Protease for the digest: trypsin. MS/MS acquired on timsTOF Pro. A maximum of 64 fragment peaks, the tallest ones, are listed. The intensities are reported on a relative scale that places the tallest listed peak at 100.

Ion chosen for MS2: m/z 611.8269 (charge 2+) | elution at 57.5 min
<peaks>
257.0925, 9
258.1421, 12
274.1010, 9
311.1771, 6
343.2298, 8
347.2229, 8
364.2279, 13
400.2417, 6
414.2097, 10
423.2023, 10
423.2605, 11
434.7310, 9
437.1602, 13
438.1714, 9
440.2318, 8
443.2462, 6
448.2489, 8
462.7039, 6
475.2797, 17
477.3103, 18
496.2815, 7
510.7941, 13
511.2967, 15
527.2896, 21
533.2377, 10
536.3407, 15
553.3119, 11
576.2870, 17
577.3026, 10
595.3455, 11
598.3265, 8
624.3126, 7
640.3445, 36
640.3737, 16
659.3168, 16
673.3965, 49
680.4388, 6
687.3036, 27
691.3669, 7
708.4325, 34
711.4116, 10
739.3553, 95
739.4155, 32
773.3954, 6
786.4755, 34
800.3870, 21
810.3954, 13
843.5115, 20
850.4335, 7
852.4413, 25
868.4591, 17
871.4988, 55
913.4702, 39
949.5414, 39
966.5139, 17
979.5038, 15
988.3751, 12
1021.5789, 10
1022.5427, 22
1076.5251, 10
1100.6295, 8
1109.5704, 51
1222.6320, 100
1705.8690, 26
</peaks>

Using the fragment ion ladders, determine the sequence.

From precursor m/z 611.8269 and charge 2+, the neutral mass comes to 1221.639 Da.

y series, read from the C-terminus, starting from water plus a proton (19.018):
y(n) 423.2605: +404.2427 = unidentified residues
y(n) 536.3407: +113.0802 = L/I
y(n) 673.3965: +137.0558 = H
y(n) 786.4755: +113.0790 = L/I
y(n) 949.5414: +163.0659 = Y
Going from the last y ion to the whole peptide (MH+): 273.11 = a gap that fits C(+57.02) + L/I, or S + W (order open)

Stepping through the b ions from the N-terminus, beginning from a proton (1.007):
b(n) 274.1010: +273.0937 = a gap that fits S + W (order open)
b(n) 437.1602: +163.0592 = Y
b(n) 687.3036: +250.1434 = a gap that fits H + L/I (order open)
b(n) 800.3870: +113.0834 = L/I
b(n) 913.4702: +113.0832 = L/I
b(n) 1076.5251: +163.0549 = Y
Delta mass, final b ion to full peptide (MH+ minus water): 128.11 = K

From these steps alone: {273.0937}YLHLLYK. L = Leu or Ile.

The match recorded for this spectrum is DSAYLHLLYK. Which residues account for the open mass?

- DSA: calculated 273.096, observed 273.0937
The whole peptide comes to 1221.639 Da, against 1221.639 measured.

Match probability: 99%
Peak assignments:
* 274.1010 = b3
* 414.2097 = int(YLH)
* 423.2605 = y3
* 437.1602 = b4
* 475.2797 = y7++
* 510.7941 = y8++
* 511.2967 = y8++ iso1
* 527.2896 = int(YLHL)
* 536.3407 = y4
* 673.3965 = y5
* 687.3036 = b6
* 786.4755 = y6
* 800.3870 = b7
* 913.4702 = b8
* 949.5414 = y7
* 1076.5251 = b9
* 1222.6320 = p